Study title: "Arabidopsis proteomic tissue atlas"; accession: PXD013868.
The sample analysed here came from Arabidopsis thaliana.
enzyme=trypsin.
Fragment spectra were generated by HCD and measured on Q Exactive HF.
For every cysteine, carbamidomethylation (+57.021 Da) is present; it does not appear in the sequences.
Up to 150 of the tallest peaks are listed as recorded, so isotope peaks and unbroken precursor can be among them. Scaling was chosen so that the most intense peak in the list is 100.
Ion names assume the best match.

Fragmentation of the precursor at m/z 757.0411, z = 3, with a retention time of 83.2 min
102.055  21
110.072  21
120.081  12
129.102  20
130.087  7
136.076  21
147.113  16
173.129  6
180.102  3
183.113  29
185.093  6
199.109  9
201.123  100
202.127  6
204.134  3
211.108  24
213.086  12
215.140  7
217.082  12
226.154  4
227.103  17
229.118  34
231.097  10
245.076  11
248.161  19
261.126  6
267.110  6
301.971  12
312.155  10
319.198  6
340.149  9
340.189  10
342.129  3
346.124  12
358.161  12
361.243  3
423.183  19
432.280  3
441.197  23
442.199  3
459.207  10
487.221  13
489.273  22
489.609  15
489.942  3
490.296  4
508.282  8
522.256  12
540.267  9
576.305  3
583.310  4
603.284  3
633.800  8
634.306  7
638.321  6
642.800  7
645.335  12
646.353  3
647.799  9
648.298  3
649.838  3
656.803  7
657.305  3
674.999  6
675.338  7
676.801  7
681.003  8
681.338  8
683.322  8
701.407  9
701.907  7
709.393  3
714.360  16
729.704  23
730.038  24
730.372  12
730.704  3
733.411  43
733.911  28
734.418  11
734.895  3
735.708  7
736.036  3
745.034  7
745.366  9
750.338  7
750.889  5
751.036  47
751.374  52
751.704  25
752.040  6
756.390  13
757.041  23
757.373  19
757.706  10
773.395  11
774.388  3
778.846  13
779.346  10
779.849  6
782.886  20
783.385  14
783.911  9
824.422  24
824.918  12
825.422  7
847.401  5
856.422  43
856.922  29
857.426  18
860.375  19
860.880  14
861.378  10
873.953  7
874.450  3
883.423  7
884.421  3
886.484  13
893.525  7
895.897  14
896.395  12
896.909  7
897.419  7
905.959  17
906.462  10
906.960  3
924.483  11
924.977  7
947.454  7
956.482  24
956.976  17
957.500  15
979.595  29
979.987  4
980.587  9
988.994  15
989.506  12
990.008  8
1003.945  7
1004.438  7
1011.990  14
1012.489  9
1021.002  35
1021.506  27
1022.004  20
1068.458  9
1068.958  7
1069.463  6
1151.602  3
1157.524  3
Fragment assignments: y1 (147.11); y2 (248.16); y3 (361.24); y4 (508.28); y5 (645.34); y6 (773.40); y7 (886.48); y10 (1151.60); y10^2+ (576.31); y11^2+ (649.84); y12^2+ (714.36); y13^2+ (782.89); y14^2+ (856.42); y15^2+ (905.96); y16^2+ (956.48); y17^2+ (1021.00); y17^3+ (681.00); b2 (229.12); b3 (358.16); b4 (459.21); b11^2+ (656.80); y1-18 (129.10); y1-17 (130.09); y8-64 (893.53); y13-64^2+ (750.89); y14-64^2+ (824.42); y15-64^2+ (873.95); y16-64^2+ (924.48); y17-18^2+ (1011.99); b2-18 (211.11); b3-18 (340.15); b4-18 (441.20); b5-18 (540.27); b10-18 (1157.52); b11-18^2+ (647.80); b12-18^2+ (683.32); a1 (102.06); a2 (201.12); prec-64^3+ (735.71); prec-18^3+ (751.04); prec^3+ (757.04); int. ET-18 (213.09); int. LT (215.14); int. ET (231.10); int. M[+15.9949]L (261.13); int. HE (267.11); imm(H) (110.07); imm(F) (120.08); a2 isotope (202.13); b4-18 isotope (442.20); b11-18^2+ isotope (648.30); b11^2+ isotope (657.31); y17^3+ isotope (681.34); prec-64^3+ isotope (736.04); prec-18^3+ isotope (751.37); prec-18^3+ 2nd isotope (751.70); prec-18^3+ 3rd isotope (752.04); prec^3+ isotope (757.37); prec^3+ 2nd isotope (757.71); y13^2+ isotope (783.39); y14-64^2+ isotope (824.92); y14-64^2+ 2nd isotope (825.42); y14^2+ isotope (856.92); y14^2+ 2nd isotope (857.43); y15-64^2+ isotope (874.45); y15^2+ isotope (906.46); y15^2+ 2nd isotope (906.96); y16-64^2+ isotope (924.98); y16^2+ isotope (956.98); y17-18^2+ isotope (1012.49); y17^2+ isotope (1021.51); y17^2+ 2nd isotope (1022.00)
Match: EVETVFHEFGHALQHM[+15.9949]LTK (99%)
Chemical formula: C102H153N27O30S; Bonds covered: 16 of 18; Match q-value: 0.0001; Residues whose order the peaks leave open: E1-V2, G10-H11